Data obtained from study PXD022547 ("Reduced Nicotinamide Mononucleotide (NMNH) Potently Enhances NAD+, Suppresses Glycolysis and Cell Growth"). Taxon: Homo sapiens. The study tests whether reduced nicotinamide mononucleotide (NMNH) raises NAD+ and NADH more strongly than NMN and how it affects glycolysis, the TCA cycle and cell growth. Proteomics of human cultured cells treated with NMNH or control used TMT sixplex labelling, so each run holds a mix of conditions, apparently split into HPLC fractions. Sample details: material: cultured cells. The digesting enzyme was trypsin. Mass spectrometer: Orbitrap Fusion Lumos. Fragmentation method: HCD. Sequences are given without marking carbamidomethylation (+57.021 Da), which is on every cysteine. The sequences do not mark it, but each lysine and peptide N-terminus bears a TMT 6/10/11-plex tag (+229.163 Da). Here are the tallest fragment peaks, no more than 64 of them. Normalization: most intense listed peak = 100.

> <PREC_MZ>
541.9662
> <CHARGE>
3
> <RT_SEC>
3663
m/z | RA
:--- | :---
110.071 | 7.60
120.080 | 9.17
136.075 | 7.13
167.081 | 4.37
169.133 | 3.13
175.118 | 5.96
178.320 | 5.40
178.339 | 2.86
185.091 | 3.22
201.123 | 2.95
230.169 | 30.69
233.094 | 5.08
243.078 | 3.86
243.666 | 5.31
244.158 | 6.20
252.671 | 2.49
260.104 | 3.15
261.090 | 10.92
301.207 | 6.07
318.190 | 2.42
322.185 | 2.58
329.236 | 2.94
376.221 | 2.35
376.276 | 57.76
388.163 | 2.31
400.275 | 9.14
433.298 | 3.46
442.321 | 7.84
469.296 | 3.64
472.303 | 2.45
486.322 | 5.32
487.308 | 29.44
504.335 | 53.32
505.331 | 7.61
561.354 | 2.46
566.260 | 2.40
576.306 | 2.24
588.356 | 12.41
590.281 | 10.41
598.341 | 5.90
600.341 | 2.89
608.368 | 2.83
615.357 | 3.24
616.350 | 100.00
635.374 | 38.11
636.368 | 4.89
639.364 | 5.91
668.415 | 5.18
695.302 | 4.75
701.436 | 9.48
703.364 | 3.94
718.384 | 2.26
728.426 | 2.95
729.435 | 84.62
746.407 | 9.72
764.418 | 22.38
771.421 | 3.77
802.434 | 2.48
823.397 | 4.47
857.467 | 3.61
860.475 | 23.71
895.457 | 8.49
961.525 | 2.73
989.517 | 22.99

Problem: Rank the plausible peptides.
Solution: AVSEIMEMQK (firm)

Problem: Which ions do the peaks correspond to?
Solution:
616.35 b4
729.44 b5
376.28 y1
504.34 y2
635.37 y3
230.17 tag ion
487.31 b3
860.48 b6
989.52 b7
764.42 y4
588.36 a4
261.09 internal-ME
746.41 y4-H2O
701.44 a5
400.28 b2
895.46 y5
244.16 y2-NH3++
301.21 b1
598.34 b4-H2O
486.32 y2-H2O
233.09 internal-ME-CO
243.08 internal-ME-H2O
469.30 b3-H2O
260.10 internal-MQ
961.53 a7
252.67 y2++
318.19 y3++

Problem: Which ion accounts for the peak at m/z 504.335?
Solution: Assignment for m/z 504.335: y2, i.e. the last 2 residues (QK), charge 1+.

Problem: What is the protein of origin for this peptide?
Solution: Isoform 4 of Inhibitor of nuclear factor kappa-B kinase-interacting protein (IKBIP, Q70UQ0-4), residues 314 to 323.

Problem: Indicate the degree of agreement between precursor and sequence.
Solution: The computed m/z is 541.9665; the error is therefore -0.6 ppm.

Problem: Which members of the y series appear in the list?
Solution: y1, y2, y3, y4 and y5.